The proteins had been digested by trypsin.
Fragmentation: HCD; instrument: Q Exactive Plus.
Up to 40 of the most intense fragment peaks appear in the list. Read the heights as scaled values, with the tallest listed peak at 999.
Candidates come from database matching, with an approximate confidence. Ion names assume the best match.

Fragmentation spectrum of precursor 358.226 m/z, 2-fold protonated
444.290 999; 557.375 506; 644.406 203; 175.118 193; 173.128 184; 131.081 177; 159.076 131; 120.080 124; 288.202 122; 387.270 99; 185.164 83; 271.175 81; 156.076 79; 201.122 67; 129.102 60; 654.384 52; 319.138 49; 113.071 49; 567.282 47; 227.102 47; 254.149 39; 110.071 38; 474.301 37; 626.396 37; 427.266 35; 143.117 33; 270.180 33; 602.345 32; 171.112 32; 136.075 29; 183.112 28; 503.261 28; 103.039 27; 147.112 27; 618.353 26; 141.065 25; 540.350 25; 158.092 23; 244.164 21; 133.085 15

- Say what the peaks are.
  m/z 175.118: y1
m/z 288.202: y2
m/z 387.270: y3
m/z 444.290: y4
m/z 557.375: y5
m/z 644.406: y6
m/z 159.076: b2
m/z 158.092: y1-NH3
m/z 271.175: y2-NH3
m/z 427.266: y4-NH3
m/z 540.350: y5-NH3
m/z 626.396: y6-H2O
m/z 141.065: b2-H2O
m/z 254.149: b3-H2O
m/z 131.081: a2
m/z 244.164: a3
m/z 143.117: int(LG-CO)
m/z 171.112: int(LG)
m/z 173.128: int(SL-CO)
m/z 183.112: int(SL-H2O)
m/z 201.122: int(SL)
m/z 270.180: int(LGV)

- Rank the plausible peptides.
  ASLGVLR (prob. 99%)

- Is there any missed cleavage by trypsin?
  No missed cleavages.

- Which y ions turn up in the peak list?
  y1, y2, y3, y4, y5 and y6.

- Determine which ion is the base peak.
  What appears at m/z 444.290 is y4, namely the last 4 residues (GVLR), charge 1+.

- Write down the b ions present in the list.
  b2.